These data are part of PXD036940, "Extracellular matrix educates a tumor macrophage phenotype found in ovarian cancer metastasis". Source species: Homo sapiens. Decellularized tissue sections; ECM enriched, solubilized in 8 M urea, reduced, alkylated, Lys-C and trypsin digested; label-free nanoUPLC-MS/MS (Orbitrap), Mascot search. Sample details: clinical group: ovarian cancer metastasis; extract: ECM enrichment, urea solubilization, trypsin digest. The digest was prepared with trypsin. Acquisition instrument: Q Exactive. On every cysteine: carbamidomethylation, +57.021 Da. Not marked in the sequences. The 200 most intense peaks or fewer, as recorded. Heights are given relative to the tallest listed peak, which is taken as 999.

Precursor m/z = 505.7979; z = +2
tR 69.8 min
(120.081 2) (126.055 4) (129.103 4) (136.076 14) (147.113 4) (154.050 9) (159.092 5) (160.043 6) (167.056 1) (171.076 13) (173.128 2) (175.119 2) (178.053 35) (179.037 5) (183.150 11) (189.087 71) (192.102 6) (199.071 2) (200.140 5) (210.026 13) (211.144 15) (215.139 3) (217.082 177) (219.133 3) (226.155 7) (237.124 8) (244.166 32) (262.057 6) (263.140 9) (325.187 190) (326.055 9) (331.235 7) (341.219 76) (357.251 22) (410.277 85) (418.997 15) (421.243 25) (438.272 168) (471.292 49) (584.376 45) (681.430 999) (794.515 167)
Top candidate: SEIPLNLPK
Probability: 99%
Mods: none
Calculated monoisotopic mass: 1009.5808 Da
Mass error: +0.4 ppm
Bonds covered: 7 of 8
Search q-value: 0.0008
Protein's organism: Homo sapiens
Precursor neutral mass: 1009.581 Da
Assignments: 681.430 is y6 | 325.187 is PLN internal | 217.082 is b2 | 438.272 is IPLN internal | 794.515 is y7 | 341.219 is y6++ | 189.087 is a2 | 471.292 is y4 | 584.376 is y5 | 244.166 is y2 | 357.251 is y3 | 211.144 is IP internal | 183.150 is IP-CO internal | 226.155 is y2-H2O | 129.103 is y1-H2O | 147.113 is y1 | 199.071 is b2-H2O